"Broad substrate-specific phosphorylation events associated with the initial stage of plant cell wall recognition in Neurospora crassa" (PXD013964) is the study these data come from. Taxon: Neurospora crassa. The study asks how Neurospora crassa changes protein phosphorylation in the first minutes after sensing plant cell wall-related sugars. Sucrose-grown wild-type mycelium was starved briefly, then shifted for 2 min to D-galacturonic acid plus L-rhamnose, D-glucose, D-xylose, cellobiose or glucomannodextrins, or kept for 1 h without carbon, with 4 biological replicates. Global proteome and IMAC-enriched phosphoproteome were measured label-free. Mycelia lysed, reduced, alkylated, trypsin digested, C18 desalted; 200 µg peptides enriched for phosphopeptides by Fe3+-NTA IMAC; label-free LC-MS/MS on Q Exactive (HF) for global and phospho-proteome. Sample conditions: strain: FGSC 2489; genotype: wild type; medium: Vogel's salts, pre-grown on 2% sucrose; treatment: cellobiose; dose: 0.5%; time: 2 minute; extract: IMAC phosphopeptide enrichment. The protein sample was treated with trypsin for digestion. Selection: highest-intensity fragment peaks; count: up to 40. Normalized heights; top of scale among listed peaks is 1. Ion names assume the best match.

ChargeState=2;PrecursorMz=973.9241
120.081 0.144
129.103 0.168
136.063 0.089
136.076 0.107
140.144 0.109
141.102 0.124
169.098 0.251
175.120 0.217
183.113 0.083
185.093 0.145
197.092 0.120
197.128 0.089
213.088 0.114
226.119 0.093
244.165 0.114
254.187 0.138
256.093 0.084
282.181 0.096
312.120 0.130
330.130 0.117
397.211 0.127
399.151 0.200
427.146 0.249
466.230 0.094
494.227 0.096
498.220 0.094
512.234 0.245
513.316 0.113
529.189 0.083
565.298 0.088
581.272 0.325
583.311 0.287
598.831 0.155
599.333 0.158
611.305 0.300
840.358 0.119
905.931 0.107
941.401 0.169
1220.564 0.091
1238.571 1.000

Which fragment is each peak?
* 175.12 = y1 +R
* 581.27 = y5
* 840.36 = y8 +SGD
* 941.40 = y9 +T
* 1238.57 = y12 +PSL
* 1220.56 = y12-H2O
* 183.11 = b2-H3PO4
* 282.18 = b3-H3PO4
* 397.21 = b4-H3PO4
* 512.23 = b5-H3PO4
* 611.31 = b6-H3PO4
* 185.09 = int. PS
* 197.13 = int. VP
* 330.13 = int. VDD

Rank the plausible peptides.
IS[Phospho]VDDVPSLTSGDSSMTR
ID confidence: 0.99
Alternatives: none

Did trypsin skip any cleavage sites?
No missed sites.

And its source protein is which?
Cell wall proline rich protein (NCU02637, Q7SDA9), residues 842 to 859.

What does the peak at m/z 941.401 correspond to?
For m/z 941.401, the assignment is y9: the last 9 residues (TSGDSSMTR), charge 1+.